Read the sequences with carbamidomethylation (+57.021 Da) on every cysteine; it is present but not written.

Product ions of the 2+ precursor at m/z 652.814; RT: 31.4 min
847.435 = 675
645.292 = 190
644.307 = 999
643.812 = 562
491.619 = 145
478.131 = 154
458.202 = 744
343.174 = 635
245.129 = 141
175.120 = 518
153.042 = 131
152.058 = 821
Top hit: RADDNAETVASR
P(correct): 90%
PTMs: none; Molecular formula: C50H85N19O22; Theoretical neutral mass: 1303.6117 Da; Share of listed intensity explained: 75%; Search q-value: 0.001; Protein: Adenylate kinase (adk-2, Q5LSF6); Residues: 170-181; Species: Ruegeria pomeroyi; Observed mass: 1303.613 Da
Labelled peaks: [(175.120, "y1"), (847.435, "y8"), (343.174, "b3"), (458.202, "b4"), (245.129, "y2-NH3"), (643.812, "p-H2O²⁺"), (644.307, "p-NH3²⁺")]

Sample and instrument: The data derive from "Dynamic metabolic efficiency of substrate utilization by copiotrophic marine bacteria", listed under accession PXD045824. Species listed for the study: Alteromonas macleodii and Ruegeria pomeroyi DSS-3. Protein extracts, tryptic digest; trap and C18 Reprosil-Gold nanoLC column, 190 min formic acid/acetonitrile gradient; Orbitrap Fusion, orbitrap MS1 at 240000 resolution, data-dependent ion-trap MS/MS, label-free. The sample: strain: DSS-3; material: cells; medium: acetate. enzyme=trypsin. Tandem mass spectra were obtained on Orbitrap Fusion.